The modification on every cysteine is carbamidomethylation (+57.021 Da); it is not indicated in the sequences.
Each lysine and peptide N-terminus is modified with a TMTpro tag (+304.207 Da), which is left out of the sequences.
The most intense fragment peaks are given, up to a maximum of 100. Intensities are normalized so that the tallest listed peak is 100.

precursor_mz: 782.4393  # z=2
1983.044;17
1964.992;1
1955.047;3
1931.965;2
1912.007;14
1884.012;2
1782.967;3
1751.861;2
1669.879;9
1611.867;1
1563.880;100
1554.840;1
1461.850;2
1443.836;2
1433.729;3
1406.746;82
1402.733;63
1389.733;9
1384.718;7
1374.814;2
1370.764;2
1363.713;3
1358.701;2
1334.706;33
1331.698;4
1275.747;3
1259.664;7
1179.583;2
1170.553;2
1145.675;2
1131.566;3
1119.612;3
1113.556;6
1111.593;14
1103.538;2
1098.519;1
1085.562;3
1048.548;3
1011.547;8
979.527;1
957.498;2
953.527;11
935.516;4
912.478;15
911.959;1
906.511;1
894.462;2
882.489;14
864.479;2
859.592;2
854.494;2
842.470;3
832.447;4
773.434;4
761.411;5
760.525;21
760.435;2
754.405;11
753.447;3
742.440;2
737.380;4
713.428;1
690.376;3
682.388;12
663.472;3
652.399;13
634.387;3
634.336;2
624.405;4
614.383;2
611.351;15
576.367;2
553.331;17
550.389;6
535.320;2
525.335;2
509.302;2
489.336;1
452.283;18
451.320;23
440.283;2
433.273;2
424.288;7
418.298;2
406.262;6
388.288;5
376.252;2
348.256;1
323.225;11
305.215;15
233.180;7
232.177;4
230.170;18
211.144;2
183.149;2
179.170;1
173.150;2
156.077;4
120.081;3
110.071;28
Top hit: FTVETACK 0.99
Modifications: only the fixed ones
Chemical formula: C57[13C]14H116N12[15N]4O20S
Error: +1.1 ppm
Matched intensity: 38%
Cleavages seen: 6 of 7
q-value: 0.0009
Precursor neutral mass: 1562.864 Da
Assignments:
120.08 → F immonium
305.22 → tag ion
424.29 → a1
451.32 → y1
452.28 → b1
525.34 → a2
535.32 → b2-18
553.33 → b2
611.35 → y2
624.41 → a3
634.39 → b3-18
652.40 → b3
682.39 → y3
773.43 → prec-18(2+)
854.49 → a5
864.48 → b5-18
882.49 → b5
894.46 → y5-18
912.48 → y5
935.52 → b6-18
953.53 → b6
1011.55 → y6
1085.56 → a7
1113.56 → b7
1563.88 → prec

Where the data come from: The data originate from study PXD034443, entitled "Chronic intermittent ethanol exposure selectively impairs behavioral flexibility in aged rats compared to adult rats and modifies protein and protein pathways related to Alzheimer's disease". The sample comes from Rattus norvegicus. Sample conditions: material: hippocampus; time: young adult (8 weeks old at start); tmt mix: ethanol gavage and water gavage rats; fraction: 8. Proteolysis: trypsin. What were the spectra measured on? Q Exactive HF.